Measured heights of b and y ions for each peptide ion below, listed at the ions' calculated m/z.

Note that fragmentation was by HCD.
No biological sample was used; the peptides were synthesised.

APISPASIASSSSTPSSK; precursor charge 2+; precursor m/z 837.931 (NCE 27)
1306.649 ... 100 y14 | 369.213 ... 71 b4 | 1393.681 ... 48 y15 | 938.443 ... 42 y10 | 418.230 ... 41 y4 | 653.828 ... 39 y14 2+ | 169.097 ... 34 b2 | 282.181 ... 34 b3 | 802.412 ... 33 y17 2+ | 697.344 ... 22 y15 2+
867.405 ... 22 y9 | 1138.559 ... 21 y12 | 737.419 ... 17 b8 | 537.303 ... 16 b6 | 1051.527 ... 13 y11 | 1506.765 ... 10 y16 | 1209.596 ... 9 y13 | 234.145 ... 9 y2 | 693.341 ... 8 y7 | 780.373 ... 8 y8
466.266 ... 8 b5 | 147.113 ... 8 y1 | 808.456 ... 7 b9 | 606.309 ... 7 y6 | 519.277 ... 5 y5

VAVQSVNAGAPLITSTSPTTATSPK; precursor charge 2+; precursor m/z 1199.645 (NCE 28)
1501.811 ... 100 y15 | 1629.869 ... 30 y17 | 1178.590 ... 30 y12 | 802.430 ... 20 y8 | 897.479 ... 19 b10 | 769.420 ... 17 b8 | 1077.542 ... 16 y11 | 1814.949 ... 13 y19 | 485.272 ... 12 b5 | 1572.848 ... 12 y16
1291.674 ... 11 y13 | 1700.906 ... 10 y18 | 751.409 ... 10 y15 2+ | 889.463 ... 10 y9 | 584.340 ... 8 b6 | 398.240 ... 8 b4 | 990.510 ... 8 y10 | 270.181 ... 7 b3 | 244.166 ... 7 y2 | 826.442 ... 6 b9
331.198 ... 6 y3 | 1065.058 ... 5 y22 2+ | 503.282 ... 5 y5 | 171.113 ... 4 b2 | 698.383 ... 4 b7 | 432.245 ... 3 y4 | 604.330 ... 3 y6

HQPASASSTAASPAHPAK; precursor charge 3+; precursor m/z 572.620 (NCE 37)
266.125 ... 100 b2 | 315.203 ... 82 y3 | 620.352 ... 81 y6 | 778.421 ... 61 y8 | 707.383 ... 54 y7 | 592.284 ... 53 b6 | 849.458 ... 37 y9 | 310.679 ... 29 y6 2+ | 340.162 ... 26 b7 2+ | 679.316 ... 25 b7
521.247 ... 20 b5 | 452.262 ... 18 y4 | 147.113 ... 13 y1 | 296.646 ... 13 b6 2+ | 950.505 ... 12 y10 | 523.299 ... 11 y5 | 354.195 ... 11 y7 2+ | 766.348 ... 11 b8 | 434.201 ... 10 b9 2+ | 434.215 ... 10 b4
218.150 ... 8 y2 | 867.396 ... 8 b9 | 938.433 ... 6 b10 | 1037.537 ... 6 y11 | 1124.569 ... 5 y12 | 261.127 ... 4 b5 2+ | 1282.639 ... 2 y14 | 1009.470 ... 2 b11 | 1264.592 ... 1 b14 | 1096.502 ... 1 b12
469.720 ... 1 b10 2+

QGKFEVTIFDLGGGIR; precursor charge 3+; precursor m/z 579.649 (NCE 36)
459.267 ... 100 y5 | 572.352 ... 83 y6 | 687.378 ... 67 y7 | 834.447 ... 63 y8 | 402.246 ... 20 y4 | 790.409 ... 17 b7 | 175.119 ... 15 y1 | 689.362 ... 10 b6 | 947.531 ... 10 y9 | 590.293 ... 7 b5
903.493 ... 5 b8 | 1048.579 ... 4 y10 | 395.708 ... 3 b7 2+ | 461.251 ... 3 b4 | 345.224 ... 2 y3 | 314.182 ... 2 b3 | 1165.589 ... 2 b10 | 288.203 ... 1 y2 | 186.087 ... 1 b2 | 452.250 ... 1 b8 2+
345.184 ... 1 b6 2+ | 286.679 ... 1 y6 2+

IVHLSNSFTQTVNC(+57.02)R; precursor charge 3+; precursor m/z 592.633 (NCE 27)
649.309 ... 100 y5 | 548.261 ... 68 y4 | 777.367 ... 54 y6 | 449.193 ... 50 y3 | 751.410 ... 44 b7 | 878.415 ... 35 y7 | 500.267 ... 21 b9 2+ | 898.478 ... 20 b8 | 350.219 ... 17 b3 | 999.526 ... 15 b9
213.160 ... 12 b2 | 335.150 ... 10 y2 | 439.711 ... 9 y7 2+ | 564.296 ... 9 b10 2+ | 175.119 ... 9 y1 | 463.303 ... 8 b4 | 376.208 ... 7 b7 2+ | 449.743 ... 6 b8 2+ | 389.187 ... 6 y6 2+ | 664.378 ... 6 b6
614.820 ... 6 b11 2+ | 1127.584 ... 4 b10

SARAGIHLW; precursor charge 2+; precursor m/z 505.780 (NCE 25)
347.193 ... 100 b7 2+ | 403.735 ... 94 b8 2+ | 693.379 ... 49 b7 | 318.181 ... 26 y2 | 556.320 ... 14 b6 | 205.097 ... 10 y1 | 806.463 ... 7 b8 | 455.240 ... 6 y3 | 696.383 ... 2 y6 | 315.178 ... 1 b3
159.076 ... 1 b2 | 443.236 ... 1 b5

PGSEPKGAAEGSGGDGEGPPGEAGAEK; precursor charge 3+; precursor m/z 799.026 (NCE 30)
912.442 ... 100 y10 | 855.421 ... 71 y9 | 428.214 ... 70 y9 2+ | 758.368 ... 56 y8 | 649.286 ... 37 b15 2+ | 742.318 ... 36 b17 2+ | 371.156 ... 35 b4 | 770.829 ... 26 b18 2+ | 475.251 ... 20 y5 | 677.797 ... 17 b16 2+
456.725 ... 17 y10 2+ | 1098.506 ... 17 y12 | 924.442 ... 16 b10 | 155.081 ... 15 b2 | 404.214 ... 15 y4 | 661.315 ... 13 y7 | 1068.496 ... 10 b12 | 795.400 ... 9 b9 | 1012.961 ... 9 y23 2+ | 1540.651 ... 9 b18
1483.630 ... 9 b17 | 1125.517 ... 9 b13 | 1041.485 ... 8 y11 | 724.362 ... 8 b8 | 981.464 ... 8 b11 | 379.688 ... 7 y8 2+ | 1297.566 ... 7 b15 | 596.304 ... 7 b6 | 1182.539 ... 6 b14 | 276.155 ... 5 y2
1213.533 ... 5 y13 | 819.356 ... 5 b19 2+ | 147.113 ... 5 y1 | 664.292 ... 5 y15 2+ | 242.114 ... 5 b3 | 604.294 ... 5 y6 | 1270.555 ... 4 y14 | 563.262 ... 4 b13 2+ | 549.757 ... 3 y12 2+ | 1149.510 ... 3 y26 2+
1354.587 ... 3 b16 | 1327.576 ... 3 y15 | 462.725 ... 3 b10 2+ | 347.193 ... 3 y3 | 491.235 ... 3 b11 2+ | 591.773 ... 3 b14 2+ | 635.781 ... 3 y14 2+ | 960.914 ... 3 b22 2+ | 534.751 ... 2 b12 2+ | 653.325 ... 2 b7
521.246 ... 2 y11 2+ | 996.432 ... 2 b23 2+ | 736.318 ... 2 y17 2+ | 896.393 ... 2 b21 2+ | 1060.462 ... 2 b25 2+ | 1120.999 ... 2 y25 2+ | 468.209 ... 2 b5 | 1024.943 ... 2 b24 2+ | 707.808 ... 2 y16 2+ | 836.358 ... 2 y19 2+
607.270 ... 1 y13 2+ | 327.166 ... 1 b7 2+

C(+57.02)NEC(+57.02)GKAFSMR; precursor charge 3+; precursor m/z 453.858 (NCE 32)
611.297 ... 100 y5 | 540.260 ... 66 y4 | 393.191 ... 63 y3 | 478.726 ... 33 y8 2+ | 175.119 ... 27 y1 | 796.413 ... 21 y7 | 600.268 ... 20 y10 2+ | 543.247 ... 14 y9 2+ | 398.710 ... 12 y7 2+ | 404.123 ... 11 b3
306.159 ... 10 y2 | 275.081 ... 9 b2 | 739.392 ... 7 y6 | 956.444 ... 7 y8 | 370.200 ... 7 y6 2+ | 270.634 ... 3 y4 2+ | 621.176 ... 2 b5 | 564.154 ... 1 b4 | 820.308 ... 1 b7 | 197.099 ... 1 y3 2+

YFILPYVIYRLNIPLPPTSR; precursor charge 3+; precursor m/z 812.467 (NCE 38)
311.139 ... 100 b2 | 950.046 ... 87 y16 2+ | 767.441 ... 28 y7 | 557.304 ... 26 y5 | 424.223 ... 19 b3 | 175.119 ... 18 y1 | 1006.588 ... 16 y17 2+ | 1063.130 ... 13 y18 2+ | 901.520 ... 12 y15 2+ | 1107.652 ... 7 y10
770.454 ... 6 y13 2+ | 880.525 ... 5 y8 | 994.568 ... 5 y9 | 460.251 ... 4 y4 | 819.988 ... 4 y14 2+

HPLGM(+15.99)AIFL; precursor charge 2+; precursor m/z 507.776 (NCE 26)
736.381 ... 100 b7 | 279.170 ... 93 y2 | 623.297 ... 56 b6 | 883.449 ... 25 b8 | 368.694 ... 22 b7 2+ | 132.102 ... 21 y1 | 312.152 ... 16 b6 2+ | 552.260 ... 10 b5 | 276.634 ... 8 b5 2+ | 235.119 ... 7 b2
442.228 ... 4 b8 2+ | 348.203 ... 1 b3 | 392.254 ... 1 y3 | 405.224 ... 1 b4

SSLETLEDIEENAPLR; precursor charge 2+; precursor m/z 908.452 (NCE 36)
1185.575 ... 100 y10 | 1056.532 ... 77 y9 | 941.505 ... 77 y8 | 828.421 ... 65 y7 | 1399.706 ... 52 y12 | 385.256 ... 50 y3 | 1298.659 ... 50 y11 | 699.378 ... 46 y6 | 570.336 ... 40 y5 | 175.119 ... 30 y1
456.293 ... 29 y4 | 288.155 ... 14 b3 | 1528.749 ... 14 y13 | 175.071 ... 12 b2 | 417.198 ... 11 b4 | 518.246 ... 7 b5 | 288.203 ... 3 y2 | 631.330 ... 2 b6 | 1641.833 ... 1 y14 | 760.372 ... 1 b7

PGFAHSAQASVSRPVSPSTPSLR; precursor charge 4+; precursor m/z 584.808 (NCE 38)
770.926 ... 100 y15 2+ | 735.407 ... 88 y14 2+ | 472.288 ... 75 y4 | 175.119 ... 71 y1 | 834.955 ... 54 y16 2+ | 155.081 ... 53 b2 | 255.627 ... 52 b5 2+ | 299.143 ... 46 b6 2+ | 913.990 ... 36 y18 2+ | 870.474 ... 36 y17 2+
1040.573 ... 35 y10 | 642.357 ... 30 y12 2+ | 691.891 ... 30 y13 2+ | 398.690 ... 26 b8 2+ | 757.420 ... 24 y7 | 510.246 ... 24 b5 | 302.150 ... 23 b3 | 660.367 ... 21 y6 | 236.648 ... 21 y4 2+ | 373.187 ... 19 b4
668.315 ... 16 b7 | 375.235 ... 14 y3 | 790.402 ... 14 b16 2+ | 844.452 ... 13 y8 | 655.348 ... 13 y19 3+ | 573.336 ... 13 y5 | 796.374 ... 13 b8 | 334.661 ... 11 b7 2+ | 747.057 ... 8 y22 3+ | 288.203 ... 8 y2
379.214 ... 7 y7 2+ | 597.278 ... 6 b6 | 622.315 ... 6 b19 3+ | 527.271 ... 6 b16 3+ | 434.209 ... 6 b9 2+ | 498.260 ... 4 b15 3+